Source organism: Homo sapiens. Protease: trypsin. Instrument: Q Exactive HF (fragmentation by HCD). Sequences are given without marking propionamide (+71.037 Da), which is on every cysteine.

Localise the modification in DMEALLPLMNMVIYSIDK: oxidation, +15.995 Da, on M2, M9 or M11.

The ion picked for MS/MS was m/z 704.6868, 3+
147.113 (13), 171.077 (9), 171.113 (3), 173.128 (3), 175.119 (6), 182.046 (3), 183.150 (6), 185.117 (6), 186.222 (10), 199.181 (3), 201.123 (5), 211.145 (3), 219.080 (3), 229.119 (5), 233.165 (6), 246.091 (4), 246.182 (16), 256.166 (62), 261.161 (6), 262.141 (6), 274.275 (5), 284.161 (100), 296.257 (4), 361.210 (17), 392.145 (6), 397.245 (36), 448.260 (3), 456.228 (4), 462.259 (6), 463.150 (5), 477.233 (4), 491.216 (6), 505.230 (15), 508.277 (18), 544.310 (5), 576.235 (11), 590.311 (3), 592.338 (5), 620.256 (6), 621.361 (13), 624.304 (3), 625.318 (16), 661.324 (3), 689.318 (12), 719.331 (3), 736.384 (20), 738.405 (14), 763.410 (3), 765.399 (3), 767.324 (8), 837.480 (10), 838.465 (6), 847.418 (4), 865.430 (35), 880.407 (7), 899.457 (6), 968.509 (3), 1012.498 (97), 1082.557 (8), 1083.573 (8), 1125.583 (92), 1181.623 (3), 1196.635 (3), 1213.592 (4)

M2 carries the modification: DM[+15.9949]EALLPLMNMVIYSIDK. Agreement with b5 at 576.235, b6 at 689.318 and b8 at 899.457 is found for M2 but not for M9. Compatible with b5 at 576.235, b6 at 689.318 and y9 at 1082.557: M2. Not compatible: M11.

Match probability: 99%
Interpreted peaks:
- 147.113: y1
- 262.141: y2
- 462.259: y4
- 625.318: y5
- 738.405: y6
- 837.480: y7
- 968.509: y8
- 1082.557: y9
- 1213.592: y10
- 463.150: b4
- 576.235: b5
- 689.318: b6
- 899.457: b8
- 661.324: a6
- 456.228: int(PLMN)